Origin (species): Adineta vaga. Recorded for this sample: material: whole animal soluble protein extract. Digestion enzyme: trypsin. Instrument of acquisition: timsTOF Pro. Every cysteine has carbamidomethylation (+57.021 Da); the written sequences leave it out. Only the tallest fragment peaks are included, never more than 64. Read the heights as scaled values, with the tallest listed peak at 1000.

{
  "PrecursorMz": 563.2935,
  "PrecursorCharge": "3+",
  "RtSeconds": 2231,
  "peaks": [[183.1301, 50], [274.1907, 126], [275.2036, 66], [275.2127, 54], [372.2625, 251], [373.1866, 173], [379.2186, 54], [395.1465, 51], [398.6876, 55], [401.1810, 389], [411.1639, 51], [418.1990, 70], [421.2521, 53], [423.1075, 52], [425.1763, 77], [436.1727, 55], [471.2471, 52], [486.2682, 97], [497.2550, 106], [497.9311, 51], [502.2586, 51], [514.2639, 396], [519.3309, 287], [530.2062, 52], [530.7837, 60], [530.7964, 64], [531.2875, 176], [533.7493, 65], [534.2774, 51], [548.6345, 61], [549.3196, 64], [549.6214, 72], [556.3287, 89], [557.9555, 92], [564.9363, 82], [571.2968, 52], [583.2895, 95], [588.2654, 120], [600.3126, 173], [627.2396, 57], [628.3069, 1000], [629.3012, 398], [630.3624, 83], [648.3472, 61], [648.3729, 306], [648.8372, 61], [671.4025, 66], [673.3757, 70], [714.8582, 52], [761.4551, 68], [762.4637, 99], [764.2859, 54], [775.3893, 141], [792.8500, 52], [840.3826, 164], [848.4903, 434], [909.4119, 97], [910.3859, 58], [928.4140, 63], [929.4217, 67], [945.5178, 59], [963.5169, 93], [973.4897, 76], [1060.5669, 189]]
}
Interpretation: RDEINPDSLEFPKK - high, 99%
Mods: none
Molecular formula: C74H118N20O25
Mass error: +0.6 ppm
Backbone bonds with an ion: 10 of 13
Fragment assignments: 628.3069 -> b5; 848.4903 -> y7; 514.2639 -> b4; 401.1810 -> b3; 648.3729 -> y5; 519.3309 -> y4; 372.2625 -> y3; 1060.5669 -> y9; 600.3126 -> a5; 373.1866 -> a3; 840.3826 -> b7; 486.2682 -> a4; 909.4119 -> b8-H2O; 963.5169 -> y8; 630.3624 -> y5-H2O; 761.4551 -> y6; 275.2036 -> y2; 530.7837 -> y9++; 945.5178 -> y8-H2O; 910.3859 -> b8-NH3